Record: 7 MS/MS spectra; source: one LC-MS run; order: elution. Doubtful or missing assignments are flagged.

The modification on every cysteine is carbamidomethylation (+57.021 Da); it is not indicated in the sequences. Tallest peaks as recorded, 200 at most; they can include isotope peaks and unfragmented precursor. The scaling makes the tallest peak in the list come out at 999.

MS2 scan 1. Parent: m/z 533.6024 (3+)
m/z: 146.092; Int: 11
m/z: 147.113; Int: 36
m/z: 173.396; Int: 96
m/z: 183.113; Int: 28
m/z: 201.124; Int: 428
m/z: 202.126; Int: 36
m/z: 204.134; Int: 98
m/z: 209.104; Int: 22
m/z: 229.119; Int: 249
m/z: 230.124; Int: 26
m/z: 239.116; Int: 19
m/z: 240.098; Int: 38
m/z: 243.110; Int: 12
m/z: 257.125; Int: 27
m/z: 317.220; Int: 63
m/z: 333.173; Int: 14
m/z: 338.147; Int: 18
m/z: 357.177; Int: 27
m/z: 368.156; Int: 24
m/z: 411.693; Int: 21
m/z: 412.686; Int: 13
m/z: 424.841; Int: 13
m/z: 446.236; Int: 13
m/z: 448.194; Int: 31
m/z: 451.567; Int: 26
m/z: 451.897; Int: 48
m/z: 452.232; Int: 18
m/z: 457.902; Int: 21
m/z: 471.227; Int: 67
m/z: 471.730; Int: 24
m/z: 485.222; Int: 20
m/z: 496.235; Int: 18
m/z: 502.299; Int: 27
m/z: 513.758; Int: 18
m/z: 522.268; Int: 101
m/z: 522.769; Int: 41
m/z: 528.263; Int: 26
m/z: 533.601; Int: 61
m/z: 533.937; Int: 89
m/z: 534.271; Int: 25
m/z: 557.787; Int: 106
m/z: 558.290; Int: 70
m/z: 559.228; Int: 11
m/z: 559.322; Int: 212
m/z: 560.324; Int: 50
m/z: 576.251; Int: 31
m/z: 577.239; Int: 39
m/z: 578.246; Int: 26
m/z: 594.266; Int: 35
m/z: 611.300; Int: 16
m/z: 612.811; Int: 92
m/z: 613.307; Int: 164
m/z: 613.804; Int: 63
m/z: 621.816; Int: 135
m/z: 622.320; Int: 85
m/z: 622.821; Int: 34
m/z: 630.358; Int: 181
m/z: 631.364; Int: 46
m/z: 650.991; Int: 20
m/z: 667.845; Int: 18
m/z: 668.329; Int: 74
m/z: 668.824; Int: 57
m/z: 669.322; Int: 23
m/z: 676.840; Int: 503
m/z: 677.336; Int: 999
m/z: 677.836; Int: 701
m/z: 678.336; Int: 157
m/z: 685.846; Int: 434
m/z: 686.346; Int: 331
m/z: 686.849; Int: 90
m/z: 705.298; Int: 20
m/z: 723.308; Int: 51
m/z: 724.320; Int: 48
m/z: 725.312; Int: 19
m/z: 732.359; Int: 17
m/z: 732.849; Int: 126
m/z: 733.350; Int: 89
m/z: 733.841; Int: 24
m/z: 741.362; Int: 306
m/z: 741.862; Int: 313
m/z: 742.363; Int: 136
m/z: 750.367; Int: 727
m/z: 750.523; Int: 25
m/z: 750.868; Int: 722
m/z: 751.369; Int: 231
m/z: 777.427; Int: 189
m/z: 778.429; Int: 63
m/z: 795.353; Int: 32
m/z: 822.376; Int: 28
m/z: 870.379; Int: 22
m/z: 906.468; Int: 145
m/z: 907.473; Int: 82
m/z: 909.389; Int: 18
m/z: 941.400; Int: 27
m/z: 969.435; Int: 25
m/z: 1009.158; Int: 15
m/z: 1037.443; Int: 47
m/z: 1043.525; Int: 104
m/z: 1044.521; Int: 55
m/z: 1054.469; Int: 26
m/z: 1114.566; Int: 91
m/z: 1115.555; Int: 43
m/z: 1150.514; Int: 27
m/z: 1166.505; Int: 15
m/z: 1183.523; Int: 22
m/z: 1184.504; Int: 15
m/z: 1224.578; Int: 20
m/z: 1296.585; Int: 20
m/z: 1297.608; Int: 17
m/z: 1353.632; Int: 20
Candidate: VEQQAHEFAGGQLGK - 0.99
Precursor error: +0.3 ppm
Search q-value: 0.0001
Organism: Ferrimicrobium acidiphilum
Assigned peaks:
m/z 677.34: y13-NH3++
m/z 750.37: y14++
m/z 750.87: y14++ 13C
m/z 677.84: y13-NH3++ 13C
m/z 676.84: y13-H2O++
m/z 685.85: y13++
m/z 201.12: a2
m/z 686.35: y13++ 13C
m/z 741.86: y14-H2O++ 13C
m/z 741.36: y14-H2O++
m/z 229.12: b2
m/z 751.37: y14++ 13C2
m/z 559.32: y6
m/z 777.43: y8
m/z 630.36: y7
m/z 613.31: y12-NH3++
m/z 678.34: y13-NH3++ 13C2
m/z 906.47: y9
m/z 742.36: y14-H2O++ 13C2
m/z 621.82: y12++
m/z 557.79: y11++
m/z 1043.53: y10
m/z 522.27: y10++
m/z 204.13: y2
m/z 612.81: y12-H2O++
m/z 1114.57: y11
m/z 686.85: y13++ 13C2
m/z 533.94: prec+++ 13C
m/z 622.32: y12++ 13C
m/z 907.47: y9 13C
m/z 558.29: y11++ 13C
m/z 317.22: y3
m/z 778.43: y8 13C
m/z 613.80: y12-NH3++ 13C
m/z 533.60: prec+++
m/z 1044.52: y10 13C
m/z 560.32: y6 13C
m/z 631.36: y7 13C
m/z 522.77: y10++ 13C
m/z 147.11: y1
m/z 202.13: a2 13C
m/z 622.82: y12++ 13C2
m/z 822.38: b7
m/z 502.30: y5
m/z 257.13: internal-QQ
m/z 357.18: b3
m/z 230.12: b2 13C
m/z 534.27: prec+++ 13C2
m/z 969.44: b8
m/z 209.10: internal-AH
m/z 411.69: b7++
m/z 485.22: b8++
m/z 338.15: internal-AHE
m/z 513.76: y10-NH3++
m/z 243.11: internal-GGQ

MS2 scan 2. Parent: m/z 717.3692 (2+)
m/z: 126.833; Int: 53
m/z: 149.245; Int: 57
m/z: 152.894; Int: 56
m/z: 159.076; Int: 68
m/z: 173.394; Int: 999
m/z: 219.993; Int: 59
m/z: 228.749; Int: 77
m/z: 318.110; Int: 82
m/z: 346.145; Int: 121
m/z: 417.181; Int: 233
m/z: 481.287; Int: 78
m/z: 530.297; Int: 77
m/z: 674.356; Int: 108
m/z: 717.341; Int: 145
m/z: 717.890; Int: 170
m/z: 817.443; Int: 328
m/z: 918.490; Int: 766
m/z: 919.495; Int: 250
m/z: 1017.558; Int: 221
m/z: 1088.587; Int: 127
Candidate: VDMAVTGGAEAAITK - 0.90
Precursor error: +0.5 ppm
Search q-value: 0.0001
Organism: Ferrimicrobium acidiphilum
Assigned peaks:
m/z 918.49: y10
m/z 817.44: y9
m/z 919.50: y10 13C
m/z 417.18: b4
m/z 1017.56: y11
m/z 1088.59: y12
m/z 346.15: b3
m/z 318.11: internal-DMA
m/z 159.08: internal-TG

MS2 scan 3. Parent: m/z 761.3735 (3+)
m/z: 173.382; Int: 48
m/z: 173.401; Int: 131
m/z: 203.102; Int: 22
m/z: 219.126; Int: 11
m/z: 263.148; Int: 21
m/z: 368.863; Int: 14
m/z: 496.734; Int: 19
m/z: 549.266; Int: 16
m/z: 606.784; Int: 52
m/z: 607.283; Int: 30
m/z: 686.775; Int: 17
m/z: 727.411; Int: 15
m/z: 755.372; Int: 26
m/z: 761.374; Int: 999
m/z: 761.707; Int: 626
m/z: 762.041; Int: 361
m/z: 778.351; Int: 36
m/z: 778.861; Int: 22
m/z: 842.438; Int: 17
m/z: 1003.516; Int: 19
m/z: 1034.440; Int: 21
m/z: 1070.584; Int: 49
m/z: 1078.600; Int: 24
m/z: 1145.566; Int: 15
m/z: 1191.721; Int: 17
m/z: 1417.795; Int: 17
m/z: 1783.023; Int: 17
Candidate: RRPDESNLEDVEDLYLYR - 0.90
Precursor error: +0.5 ppm
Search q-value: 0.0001
Organism: Ferrimicrobium acidiphilum
Assigned peaks:
m/z 761.37: prec+++
m/z 761.71: prec+++ 13C
m/z 762.04: prec+++ 13C2
m/z 606.78: b10++
m/z 778.35: b13++
m/z 607.28: b10++ 13C
m/z 755.37: prec-H2O+++
m/z 263.15: b4++
m/z 842.44: y6
m/z 549.27: b9++
m/z 727.41: y5

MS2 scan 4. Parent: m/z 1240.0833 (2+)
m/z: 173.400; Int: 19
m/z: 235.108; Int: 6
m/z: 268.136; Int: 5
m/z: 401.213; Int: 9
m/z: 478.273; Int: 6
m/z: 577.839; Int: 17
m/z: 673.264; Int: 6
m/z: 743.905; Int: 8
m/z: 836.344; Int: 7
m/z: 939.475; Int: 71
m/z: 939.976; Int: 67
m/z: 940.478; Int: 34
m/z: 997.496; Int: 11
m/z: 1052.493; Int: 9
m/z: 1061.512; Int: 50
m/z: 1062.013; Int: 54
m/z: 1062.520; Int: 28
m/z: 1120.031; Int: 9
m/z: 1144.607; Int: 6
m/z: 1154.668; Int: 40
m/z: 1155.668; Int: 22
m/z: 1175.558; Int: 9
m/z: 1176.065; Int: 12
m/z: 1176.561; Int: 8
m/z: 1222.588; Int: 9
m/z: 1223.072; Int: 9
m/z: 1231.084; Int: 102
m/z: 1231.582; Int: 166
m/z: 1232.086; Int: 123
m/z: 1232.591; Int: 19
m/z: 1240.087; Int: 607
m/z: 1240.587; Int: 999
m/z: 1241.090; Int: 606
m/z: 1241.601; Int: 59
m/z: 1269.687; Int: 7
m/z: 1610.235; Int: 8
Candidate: ELDEDAYSASEDLGINLSRPER - 0.90
Precursor error: +0.4 ppm
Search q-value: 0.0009
Organism: Ferrimicrobium acidiphilum
Assigned peaks:
m/z 1240.59: prec++ 13C
m/z 1240.09: prec++
m/z 1241.09: prec++ 13C2
m/z 1231.58: prec-H2O++ 13C
m/z 1232.09: prec-H2O++ 13C2
m/z 1231.08: prec-H2O++
m/z 939.48: y17++
m/z 939.98: y17++ 13C
m/z 1241.60: prec++ 13C3
m/z 1062.01: y19++ 13C
m/z 1061.51: y19++
m/z 1154.67: y10
m/z 940.48: y17++ 13C2
m/z 1062.52: y19++ 13C2
m/z 1155.67: y10 13C
m/z 1232.59: prec-H2O++ 13C3
m/z 1176.07: y21++ 13C
m/z 401.21: y3
m/z 1052.49: y19-H2O++
m/z 1175.56: y21++
m/z 1176.56: y21++ 13C2
m/z 1269.69: y11
m/z 836.34: b7
m/z 235.11: internal-AY
m/z 673.26: b6

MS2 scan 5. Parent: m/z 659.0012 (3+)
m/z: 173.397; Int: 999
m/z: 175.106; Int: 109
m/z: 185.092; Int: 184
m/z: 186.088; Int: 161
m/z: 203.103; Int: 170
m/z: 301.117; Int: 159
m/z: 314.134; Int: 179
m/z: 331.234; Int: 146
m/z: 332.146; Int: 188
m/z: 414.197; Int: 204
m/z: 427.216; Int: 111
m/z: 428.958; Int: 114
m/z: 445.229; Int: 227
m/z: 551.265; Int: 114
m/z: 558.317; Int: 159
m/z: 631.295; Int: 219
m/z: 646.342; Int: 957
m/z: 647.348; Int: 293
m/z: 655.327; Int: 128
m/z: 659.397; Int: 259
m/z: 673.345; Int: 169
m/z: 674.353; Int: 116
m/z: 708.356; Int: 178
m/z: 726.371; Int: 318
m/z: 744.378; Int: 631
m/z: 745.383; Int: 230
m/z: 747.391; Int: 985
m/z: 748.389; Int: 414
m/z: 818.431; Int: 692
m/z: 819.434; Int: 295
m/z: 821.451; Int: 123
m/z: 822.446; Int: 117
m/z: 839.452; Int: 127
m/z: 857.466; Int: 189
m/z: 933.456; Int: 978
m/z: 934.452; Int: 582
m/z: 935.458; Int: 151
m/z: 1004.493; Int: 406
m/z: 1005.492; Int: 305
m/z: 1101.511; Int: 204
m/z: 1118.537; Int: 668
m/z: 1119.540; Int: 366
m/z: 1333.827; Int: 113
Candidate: TTELIDAINADATGEELAK - 0.99
Precursor error: +1.2 ppm
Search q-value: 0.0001
Organism: Ferrimicrobium acidiphilum
Assigned peaks:
m/z 747.39: y7
m/z 933.46: y9
m/z 646.34: y6
m/z 818.43: y8
m/z 1118.54: y11
m/z 744.38: b7
m/z 934.45: y9 13C
m/z 748.39: y7 13C
m/z 1004.49: y10
m/z 1119.54: y11 13C
m/z 726.37: b7-H2O
m/z 1005.49: y10 13C
m/z 819.43: y8 13C
m/z 647.35: y6 13C
m/z 745.38: b7 13C
m/z 445.23: b4
m/z 414.20: internal-DAIN
m/z 1101.51: y11-NH3
m/z 857.47: b8
m/z 332.15: b3
m/z 185.09: b2-H2O
m/z 314.13: b3-H2O
m/z 203.10: b2
m/z 673.35: b6
m/z 186.09: internal-NA
m/z 558.32: b5
m/z 301.12: internal-NAD
m/z 935.46: y9 13C2
m/z 331.23: y3
m/z 655.33: b6-H2O
m/z 839.45: b8-H2O
m/z 674.35: b6 13C
m/z 551.27: y11-NH3++
m/z 427.22: b4-H2O
m/z 175.11: a2

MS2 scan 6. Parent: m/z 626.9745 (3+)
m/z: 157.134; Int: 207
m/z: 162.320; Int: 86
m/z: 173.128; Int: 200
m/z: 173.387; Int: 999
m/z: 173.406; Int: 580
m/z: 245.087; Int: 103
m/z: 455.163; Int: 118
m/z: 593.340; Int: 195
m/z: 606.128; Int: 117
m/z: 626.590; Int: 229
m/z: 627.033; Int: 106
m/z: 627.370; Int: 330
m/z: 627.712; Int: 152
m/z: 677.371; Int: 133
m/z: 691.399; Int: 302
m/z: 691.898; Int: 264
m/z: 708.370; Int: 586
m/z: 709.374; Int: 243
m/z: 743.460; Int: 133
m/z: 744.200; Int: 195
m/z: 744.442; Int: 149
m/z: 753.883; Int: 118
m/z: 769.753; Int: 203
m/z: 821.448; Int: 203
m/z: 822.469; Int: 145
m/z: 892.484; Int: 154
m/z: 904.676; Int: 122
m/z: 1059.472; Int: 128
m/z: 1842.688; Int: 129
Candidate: AITEEEGEQALDAYLAR - 0.90
Precursor error: +0.5 ppm
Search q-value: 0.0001
Organism: Ferrimicrobium acidiphilum
Assigned peaks:
m/z 708.37: y6
m/z 709.37: y6 13C
m/z 157.13: a2
m/z 821.45: y7
m/z 593.34: y5
m/z 892.48: y8

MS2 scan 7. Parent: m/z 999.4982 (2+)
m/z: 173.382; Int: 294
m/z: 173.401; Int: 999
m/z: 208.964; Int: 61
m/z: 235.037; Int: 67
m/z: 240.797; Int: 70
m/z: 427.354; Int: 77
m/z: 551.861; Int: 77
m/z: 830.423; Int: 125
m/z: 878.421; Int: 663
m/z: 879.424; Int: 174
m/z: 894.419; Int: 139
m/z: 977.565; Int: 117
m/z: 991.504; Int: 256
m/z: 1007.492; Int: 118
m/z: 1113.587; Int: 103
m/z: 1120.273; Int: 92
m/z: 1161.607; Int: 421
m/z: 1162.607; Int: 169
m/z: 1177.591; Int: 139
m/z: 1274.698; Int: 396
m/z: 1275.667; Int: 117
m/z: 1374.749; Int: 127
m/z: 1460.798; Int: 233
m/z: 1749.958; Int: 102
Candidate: TMTGM[Oxidation]SVLGLLPTGGYMPR - 0.55; TM[Oxidation]TGMSVLGLLPTGGYMPR - 0.35
Too few site-determining ions to place the modification firmly.
Organism: Ferrimicrobium acidiphilum
Assigned peaks (top candidate):
m/z 878.42: y8
m/z 1161.61: y11
m/z 1274.70: y12
m/z 991.50: y9
m/z 1460.80: y14
m/z 879.42: y8 13C
m/z 1162.61: y11 13C
m/z 1007.49: b10

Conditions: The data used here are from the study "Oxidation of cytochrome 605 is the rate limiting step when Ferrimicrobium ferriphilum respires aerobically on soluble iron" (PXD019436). This one is from Ferrimicrobium acidiphilum DSM 19497. Recorded for this sample: run type: fraction series; strain: DSM 19497; material: cells; fraction: basic reverse phase fraction 06. Digestion: trypsin. Fragmentation: HCD; instrument: Orbitrap Fusion.